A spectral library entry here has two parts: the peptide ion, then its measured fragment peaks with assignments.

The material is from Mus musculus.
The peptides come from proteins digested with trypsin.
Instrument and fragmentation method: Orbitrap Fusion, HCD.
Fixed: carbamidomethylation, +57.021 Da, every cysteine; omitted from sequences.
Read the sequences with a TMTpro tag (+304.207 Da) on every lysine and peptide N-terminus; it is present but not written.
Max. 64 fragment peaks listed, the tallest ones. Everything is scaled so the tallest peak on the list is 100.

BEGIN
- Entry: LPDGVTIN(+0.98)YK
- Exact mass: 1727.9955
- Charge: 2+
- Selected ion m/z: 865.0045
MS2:
• 173.49 — 52
• 173.50 — 44
• 230.17 — 35
• 232.18 — 10
• 233.18 — 22
• 304.23 — 10
• 305.22 — 57 <intact tag>
• 368.16 — 10
• 388.29 — 7
• 390.31 — 38 <a1>
• 392.25 — 9
• 418.30 — 100 <b1>
• 420.24 — 18
• 425.18 — 10
• 451.32 — 56 <y1>
• 476.61 — 7
• 476.74 — 7
• 522.36 — 10
• 538.36 — 16
• 578.31 — 13
• 579.38 — 7
• 581.37 — 7
• 613.38 — 7
• 614.39 — 54 <y2>
• 630.38 — 14 <b3>
• 651.44 — 9
• 679.36 — 12
• 687.40 — 9 <b4>
• 693.45 — 9
• 695.37 — 15
• 698.34 — 10
• 722.48 — 12
• 729.41 — 36 <y3>
• 745.46 — 8
• 750.47 — 8
• 751.47 — 9
• 758.48 — 8 <a5>
• 786.47 — 9 <b5>
• 792.45 — 8
• 793.45 — 11
• 793.52 — 11
• 808.46 — 16
• 852.47 — 8
• 887.52 — 10 <b6>
• 922.56 — 9
• 936.55 — 8
• 937.50 — 16
• 943.55 — 9 <y5>
• 979.53 — 8
• 1000.60 — 8 <b7>
• 1005.54 — 7
• 1008.54 — 20
• 1036.55 — 11
• 1079.57 — 23
• 1099.64 — 12 <y7>
• 1115.63 — 11 <b8>
• 1116.63 — 15 <b8 isotope>
• 1149.64 — 8
• 1192.66 — 8
• 1311.72 — 13 <y9>
• 1312.71 — 22
• 1567.87 — 18
• 1568.86 — 25
• 1572.87 — 19
END
Estimated confidence: almost certain, 99%

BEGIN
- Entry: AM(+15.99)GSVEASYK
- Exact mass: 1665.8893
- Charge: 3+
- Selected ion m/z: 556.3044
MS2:
• 102.06 — 15 <immonium E>
• 120.08 — 4
• 136.08 — 45 <immonium Y>
• 159.08 — 4 <int AS>
• 173.50 — 27
• 183.08 — 6
• 205.10 — 3
• 216.15 — 4
• 223.11 — 15
• 229.12 — 8 <int VE>
• 230.17 — 10
• 262.15 — 30
• 270.11 — 5
• 279.17 — 6
• 283.14 — 7
• 288.18 — 12
• 290.66 — 9
• 293.17 — 25
• 305.21 — 10 <intact tag>
• 307.70 — 10 <y2(2+)>
• 311.17 — 15
• 320.18 — 19
• 324.67 — 4
• 325.17 — 73
• 334.17 — 28
• 360.71 — 25
• 369.71 — 4
• 374.70 — 15
• 376.25 — 30 <b1>
• 387.17 — 3
• 388.29 — 8
• 439.22 — 3
• 448.23 — 5
• 450.32 — 8
• 451.32 — 100 <y1>
• 516.31 — 4 <b3-CH4SO>
• 522.36 — 7
• 523.29 — 18 <b2>
• 575.35 — 3
• 580.31 — 22 <b3>
• 585.33 — 7
• 603.34 — 13 <b4-CH4SO>
• 613.38 — 3
• 614.38 — 50 <y2>
• 639.34 — 6 <a4>
• 648.33 — 3
• 649.33 — 40 <b4-H2O>
• 666.34 — 4
• 667.34 — 65 <b4>
• 674.42 — 4
• 683.40 — 5 <y3-H2O>
• 701.42 — 47 <y3>
• 720.40 — 4
• 738.41 — 7 <a5>
• 748.40 — 7 <b5-H2O>
• 754.44 — 4 <y4-H2O>
• 766.41 — 35 <b5>
• 772.45 — 23 <y4>
• 831.45 — 9 <b6-CH4SO>
• 883.48 — 6 <y5-H2O>
• 895.45 — 17 <b6>
• 901.49 — 7 <y5>
• 971.51 — 6
• 1035.51 — 9 <b8-H2O>
END
Estimated confidence: almost certain, 99%

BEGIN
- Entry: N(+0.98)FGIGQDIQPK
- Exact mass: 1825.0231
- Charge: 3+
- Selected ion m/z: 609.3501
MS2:
• 101.07 — 7 <immonium Q>
• 120.08 — 5 <immonium F>
• 136.08 — 5
• 169.06 — 5
• 173.50 — 12
• 173.51 — 5
• 175.12 — 13
• 186.09 — 14 <int GQ>
• 201.12 — 14 <int DI-CO>
• 209.09 — 4
• 226.12 — 4 <int QP>
• 227.07 — 5
• 229.12 — 4 <int DI>
• 230.17 — 10
• 233.18 — 5
• 244.09 — 7 <int QD>
• 270.11 — 3
• 274.69 — 20 <y2(2+)>
• 284.09 — 22
• 301.11 — 20 <int GQD>
• 305.22 — 18 <intact tag>
• 323.23 — 6
• 329.72 — 13
• 388.29 — 8
• 390.31 — 4
• 404.28 — 9
• 418.30 — 17
• 420.24 — 35 <b1>
• 427.20 — 5
• 444.22 — 13
• 450.22 — 7
• 451.32 — 51 <y1>
• 498.74 — 22
• 510.26 — 5
• 533.33 — 24
• 538.36 — 5
• 546.36 — 4
• 547.37 — 4
• 548.38 — 100 <y2>
• 567.31 — 15 <b2>
• 577.26 — 4
• 618.42 — 4
• 624.33 — 49 <b3>
• 643.41 — 5
• 646.41 — 28
• 658.42 — 9 <y3-H2O>
• 659.41 — 20 <y3-NH3>
• 676.44 — 3 <y3>
• 687.34 — 18
• 690.34 — 3
• 709.42 — 21 <a4>
• 714.45 — 3
• 737.42 — 47 <b4>
• 759.50 — 21
• 794.44 — 14 <b5>
• 802.37 — 10
• 811.48 — 3
• 830.53 — 12
• 866.41 — 4
• 899.42 — 19
• 922.50 — 7 <b6>
• 996.48 — 11
• 1037.53 — 50 <b7>
• 1150.61 — 5 <b8>
END
Estimated confidence: almost certain, 99%

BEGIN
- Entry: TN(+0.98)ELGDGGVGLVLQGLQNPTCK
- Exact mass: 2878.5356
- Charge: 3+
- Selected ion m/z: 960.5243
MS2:
• 101.07 — 8 <immonium Q>
• 107.08 — 5
• 107.23 — 5
• 107.65 — 5
• 114.07 — 5
• 114.83 — 6
• 123.28 — 6
• 125.57 — 7
• 154.54 — 7
• 155.29 — 7
• 158.75 — 6
• 169.10 — 7
• 171.11 — 12
• 173.50 — 100
• 173.51 — 14
• 180.79 — 7
• 185.17 — 9
• 211.08 — 8
• 211.10 — 8
• 221.13 — 18
• 249.12 — 20
• 289.04 — 9
• 299.17 — 10 <int LQG>
• 302.17 — 10
• 305.21 — 12 <intact tag>
• 312.97 — 11
• 406.27 — 13 <b1>
• 444.03 — 10
• 451.32 — 63 <y1>
• 477.54 — 16
• 477.58 — 16
• 508.34 — 36
• 521.29 — 19 <b2>
• 525.26 — 13
• 603.30 — 21
• 607.41 — 21
• 611.36 — 17 <y2>
• 631.36 — 11
• 650.33 — 12 <b3>
• 712.40 — 12 <y3>
• 720.50 — 16
• 805.27 — 10
• 809.46 — 62 <y4>
• 818.38 — 10
• 846.95 — 11
• 876.59 — 35
• 923.50 — 15 <y5>
• 924.50 — 20
• 1049.51 — 34 <b8>
• 1205.61 — 22 <b10>
• 1217.58 — 10
• 1221.67 — 12 <y8>
• 1272.79 — 46
• 1318.68 — 13 <b11>
• 1373.84 — 18
• 1417.76 — 13 <b12>
• 1570.06 — 10
• 1606.75 — 10
END
Estimated confidence: almost certain, 99%